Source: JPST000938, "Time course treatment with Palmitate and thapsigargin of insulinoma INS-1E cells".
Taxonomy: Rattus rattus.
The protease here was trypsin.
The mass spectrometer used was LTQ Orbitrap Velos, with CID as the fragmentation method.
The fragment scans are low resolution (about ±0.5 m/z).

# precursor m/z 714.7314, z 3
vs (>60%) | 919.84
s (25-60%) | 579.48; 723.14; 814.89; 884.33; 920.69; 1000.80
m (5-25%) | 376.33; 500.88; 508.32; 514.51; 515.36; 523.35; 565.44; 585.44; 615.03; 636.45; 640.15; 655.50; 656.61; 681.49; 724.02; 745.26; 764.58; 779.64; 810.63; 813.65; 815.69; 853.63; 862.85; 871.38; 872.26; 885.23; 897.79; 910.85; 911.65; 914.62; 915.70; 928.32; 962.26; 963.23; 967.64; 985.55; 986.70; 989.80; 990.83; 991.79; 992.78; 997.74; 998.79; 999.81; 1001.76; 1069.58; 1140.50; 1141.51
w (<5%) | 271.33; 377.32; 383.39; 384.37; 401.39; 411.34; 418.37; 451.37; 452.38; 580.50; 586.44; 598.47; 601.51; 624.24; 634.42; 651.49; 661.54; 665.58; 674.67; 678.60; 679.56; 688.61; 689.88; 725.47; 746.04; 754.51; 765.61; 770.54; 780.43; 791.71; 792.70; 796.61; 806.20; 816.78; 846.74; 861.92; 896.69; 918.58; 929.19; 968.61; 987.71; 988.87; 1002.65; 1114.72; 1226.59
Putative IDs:
#1 (itraq8)-AFLQGGQEATDIALLLR and a sodium ion in place of a proton (+21.982 Da), position not fixed by the fragments, probability 90%
Fragment assignments: 376.33 b1; 377.32 b1 iso1; 401.39 y3; 514.51 y4; 523.35 b2; 579.48 b8^2; 585.44 y5; 586.44 y5 iso1; 615.03 b9^2; 636.45 b3; 661.54 y12^2; 689.88 y13^2; 723.14 b11^2; 764.58 b4; 765.61 b4 iso1; 779.64 b12^2; 810.63 y15^2; 813.65 y7; 814.89 b13^2; 871.38 b14^2; 884.33 y16^2; 914.62 y8; 915.70 y8 iso1; 928.32 b15^2; 967.64 y9-H2O; 985.55 y9; 986.70 y9 iso1